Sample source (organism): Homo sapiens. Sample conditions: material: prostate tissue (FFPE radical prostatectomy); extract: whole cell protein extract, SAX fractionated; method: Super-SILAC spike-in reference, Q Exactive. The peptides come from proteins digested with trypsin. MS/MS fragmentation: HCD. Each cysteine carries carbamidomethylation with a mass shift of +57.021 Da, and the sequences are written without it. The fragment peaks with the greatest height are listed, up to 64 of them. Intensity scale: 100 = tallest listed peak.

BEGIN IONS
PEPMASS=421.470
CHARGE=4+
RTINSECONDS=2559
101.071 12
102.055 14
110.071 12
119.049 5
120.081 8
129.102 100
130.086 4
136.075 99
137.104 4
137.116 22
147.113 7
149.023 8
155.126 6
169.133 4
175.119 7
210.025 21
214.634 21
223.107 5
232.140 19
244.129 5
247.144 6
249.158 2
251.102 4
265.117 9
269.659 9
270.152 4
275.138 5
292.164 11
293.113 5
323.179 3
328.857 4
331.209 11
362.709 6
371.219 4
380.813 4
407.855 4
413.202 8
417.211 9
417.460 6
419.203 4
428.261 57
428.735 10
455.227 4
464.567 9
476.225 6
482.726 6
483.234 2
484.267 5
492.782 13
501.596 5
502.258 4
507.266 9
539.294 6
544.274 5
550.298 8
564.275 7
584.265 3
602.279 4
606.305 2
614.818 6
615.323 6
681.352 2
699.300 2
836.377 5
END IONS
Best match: YKYEDKN(+0.98)GKQPVGR
How sure: 98%
Calculated monoisotopic mass: 1681.8424 Da
Matched intensity: 58%
Cleavages seen: 12 of 13
Protein match: Aldo-keto reductase family 7 member A3 (AKR7A3, O95154)
Residues: 209-222
Taxon: Homo sapiens
Precursor neutral mass: 1681.851 Da
Residues whose order the peaks leave open: G8-K9
Peak labels:
* 175.119 = y1+
* 232.140 = y2+
* 331.209 = y3+
* 428.261 = y4+
* 214.634 = y4++
* 371.219 = y7++
* 428.735 = y8++
* 492.782 = y9++
* 328.857 = y9+++
* 550.298 = y10++
* 614.818 = y11++
* 464.567 = y12+++
* 507.266 = y13+++
* 292.164 = b2+
* 455.227 = b3+
* 584.265 = b4+
* 699.300 = b5+
* 564.275 = b9++
* 419.203 = b10+++
* 539.294 = y5-NH3+
* 270.152 = y5-NH3++
* 362.709 = y7-NH3++
* 484.267 = y9-NH3++
* 606.305 = y11-NH3++
* 275.138 = b2-NH3+
* 417.211 = p-NH3++++
* 244.129 = internal DK
* 265.117 = internal YE-CO
* 293.113 = internal YE
* 101.071 = immonium Q
* 102.055 = immonium E
* 136.075 = immonium Y
* 417.460 = p-NH3++++ iso1
* 615.323 = y11++ iso1